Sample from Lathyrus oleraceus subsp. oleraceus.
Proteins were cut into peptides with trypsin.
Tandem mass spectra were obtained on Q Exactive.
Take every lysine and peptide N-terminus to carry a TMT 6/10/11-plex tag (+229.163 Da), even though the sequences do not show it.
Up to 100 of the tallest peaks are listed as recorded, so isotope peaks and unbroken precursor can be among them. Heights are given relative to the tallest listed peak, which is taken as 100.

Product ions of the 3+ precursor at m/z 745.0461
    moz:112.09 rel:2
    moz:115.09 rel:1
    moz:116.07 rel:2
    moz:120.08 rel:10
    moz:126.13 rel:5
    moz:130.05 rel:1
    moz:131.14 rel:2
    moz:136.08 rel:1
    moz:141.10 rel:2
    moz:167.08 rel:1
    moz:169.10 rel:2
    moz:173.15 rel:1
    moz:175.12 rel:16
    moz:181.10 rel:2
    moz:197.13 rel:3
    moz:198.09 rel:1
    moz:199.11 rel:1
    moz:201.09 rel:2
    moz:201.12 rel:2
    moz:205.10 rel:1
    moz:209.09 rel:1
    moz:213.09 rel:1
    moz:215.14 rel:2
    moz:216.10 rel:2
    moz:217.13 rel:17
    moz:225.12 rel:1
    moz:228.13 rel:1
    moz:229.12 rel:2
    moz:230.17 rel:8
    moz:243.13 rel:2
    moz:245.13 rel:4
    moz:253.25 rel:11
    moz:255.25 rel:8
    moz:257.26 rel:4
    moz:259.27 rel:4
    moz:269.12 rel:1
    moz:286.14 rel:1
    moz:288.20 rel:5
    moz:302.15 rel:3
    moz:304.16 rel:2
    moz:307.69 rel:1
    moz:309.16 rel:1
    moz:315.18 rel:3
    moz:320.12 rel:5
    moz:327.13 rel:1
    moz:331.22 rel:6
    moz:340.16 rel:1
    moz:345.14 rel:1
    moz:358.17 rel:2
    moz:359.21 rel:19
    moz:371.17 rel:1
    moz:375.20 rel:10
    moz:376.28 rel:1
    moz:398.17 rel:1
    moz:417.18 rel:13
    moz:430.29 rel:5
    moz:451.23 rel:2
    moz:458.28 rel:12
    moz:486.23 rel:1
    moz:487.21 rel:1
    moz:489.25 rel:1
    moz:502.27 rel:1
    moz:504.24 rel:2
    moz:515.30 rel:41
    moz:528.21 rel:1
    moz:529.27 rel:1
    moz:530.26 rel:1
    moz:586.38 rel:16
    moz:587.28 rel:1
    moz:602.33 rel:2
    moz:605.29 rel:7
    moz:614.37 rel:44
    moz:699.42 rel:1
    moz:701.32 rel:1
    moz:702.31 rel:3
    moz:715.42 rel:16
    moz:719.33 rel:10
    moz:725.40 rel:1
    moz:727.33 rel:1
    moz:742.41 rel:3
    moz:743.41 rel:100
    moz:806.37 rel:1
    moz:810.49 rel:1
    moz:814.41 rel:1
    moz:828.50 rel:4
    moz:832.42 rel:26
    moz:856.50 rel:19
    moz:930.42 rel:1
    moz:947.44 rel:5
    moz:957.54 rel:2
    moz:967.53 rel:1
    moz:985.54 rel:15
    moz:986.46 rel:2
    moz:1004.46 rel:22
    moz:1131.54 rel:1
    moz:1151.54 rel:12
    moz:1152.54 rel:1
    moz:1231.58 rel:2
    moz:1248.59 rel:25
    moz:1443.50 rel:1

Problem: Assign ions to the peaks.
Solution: 175.12 [y(1)]; 304.16 [y(2)]; 375.20 [y(3)]; 504.24 [y(4)]; 605.29 [y(5)]; 719.33 [y(6)]; 832.42 [y(7)]; 947.44 [y(8)]; 1004.46 [y(9)]; 1151.54 [y(10)]; 1248.59 [y(11)]; 359.21 [b(1)]; 458.28 [b(2)]; 515.30 [b(3)]; 614.37 [b(4)]; 743.41 [b(5)]; 856.50 [b(6)]; 985.54 [b(7)]; 358.17 [y(3)-NH3]; 486.23 [y(4)-H2O]; 487.21 [y(4)-NH3]; 587.28 [y(5)-H2O]; 701.32 [y(6)-H2O]; 702.31 [y(6)-NH3]; 814.41 [y(7)-H2O]; 930.42 [y(8)-NH3]; 986.46 [y(9)-H2O]; 725.40 [b(5)-H2O]; 967.53 [b(7)-H2O]; 331.22 [a(1)]; 430.29 [a(2)]; 586.38 [a(4)]; 715.42 [a(5)]; 828.50 [a(6)]; 957.54 [a(7)]; 198.09 [int(NT-H2O)]; 201.09 [int(EA)]; 201.12 [int(VE-CO)]; 205.10 [int(FG)]; 215.14 [int(EI-CO)]; 216.10 [int(NT)]; 217.13 [int(PF-CO)]; 225.12 [int(EI-H2O)]; 228.13 [int(LN)]; 229.12 [int(VE)]; 243.13 [int(EI)]; 245.13 [int(PF)]; 286.14 [int(GVE)]; 302.15 [int(PFG)]; 320.12 [int(FGD)]; 327.13 [int(NTE-H2O)]; 345.14 [int(NTE)]; 417.18 [int(PFGD)]; 530.26 [int(PFGDL)]; 112.09 [immonium R-NH3]; 120.08 [immonium F]; 230.17 [cleaved tag]; 126.13 [reporter ion]; 131.14 [reporter ion]; 1152.54 [y(10) isotope]

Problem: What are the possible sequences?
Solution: EVGVEIEPFGDLNTEAER
Chance of being right: 99%
Other possibilities: none found